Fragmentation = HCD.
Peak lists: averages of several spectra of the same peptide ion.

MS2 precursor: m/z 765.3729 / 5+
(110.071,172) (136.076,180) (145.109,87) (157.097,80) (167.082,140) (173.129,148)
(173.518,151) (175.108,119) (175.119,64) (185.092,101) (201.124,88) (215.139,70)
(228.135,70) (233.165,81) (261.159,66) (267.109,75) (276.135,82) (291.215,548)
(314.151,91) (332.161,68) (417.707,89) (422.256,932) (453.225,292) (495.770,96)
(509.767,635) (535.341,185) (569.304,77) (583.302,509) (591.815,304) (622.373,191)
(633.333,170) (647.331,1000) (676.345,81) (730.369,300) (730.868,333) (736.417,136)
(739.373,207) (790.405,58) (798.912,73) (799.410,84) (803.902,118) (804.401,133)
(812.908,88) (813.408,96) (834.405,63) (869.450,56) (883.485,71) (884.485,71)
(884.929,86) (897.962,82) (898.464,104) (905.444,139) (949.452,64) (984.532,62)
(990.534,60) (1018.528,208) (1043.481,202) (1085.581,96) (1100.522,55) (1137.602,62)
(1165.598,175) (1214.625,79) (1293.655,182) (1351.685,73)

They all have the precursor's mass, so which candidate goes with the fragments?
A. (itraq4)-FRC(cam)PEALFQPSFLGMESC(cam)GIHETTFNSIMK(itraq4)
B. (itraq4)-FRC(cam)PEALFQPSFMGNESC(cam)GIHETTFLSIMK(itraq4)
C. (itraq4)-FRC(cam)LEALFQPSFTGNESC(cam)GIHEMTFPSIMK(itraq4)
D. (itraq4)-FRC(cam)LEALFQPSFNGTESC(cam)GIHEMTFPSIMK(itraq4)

Best fit: A

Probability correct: 99%
Explained peaks: 291.215: y1 | 422.256: y2 | 535.341: y3 | 622.373: y4 | 736.417: y5 | 883.485: y6 | 984.532: y7 | 1085.581: y8 | 1214.625: y9 | 1351.685: y10 | 676.345: y10 2+ | 884.929: y14 2+ | 949.452: y15 2+ | 1043.481: y17 2+ | 834.405: b5 | 417.707: b5 2+ | 905.444: b6 | 453.225: b6 2+ | 1018.528: b7 | 509.767: b7 2+ | 1165.598: b8 | 583.302: b8 2+ | 1293.655: b9 | 647.331: b9 2+ | 739.373: b11 2+ | 812.908: b12 2+ | 869.450: b13 2+ | 897.962: b14 2+ | 730.369: b11-H2O 2+ | 730.868: b11-NH3 2+ | 803.902: b12-H2O 2+ | 804.401: b12-NH3 2+ | 990.534: a7 | 1137.602: a8 | 157.097: PS-CO internal | 167.082: PS-H2O internal | 173.129: SI-CO internal | 185.092: PS internal | 201.124: SI internal | 233.165: LF-CO internal | 261.159: LF internal | 267.109: HE internal | 276.135: FQ internal | 314.151: PSF-H2O internal | 332.161: PSF internal | 110.071: immonium H | 145.109: cleaved tag | 813.408: b12 2+ isotope | 884.485: y6 isotope | 898.464: b14 2+ isotope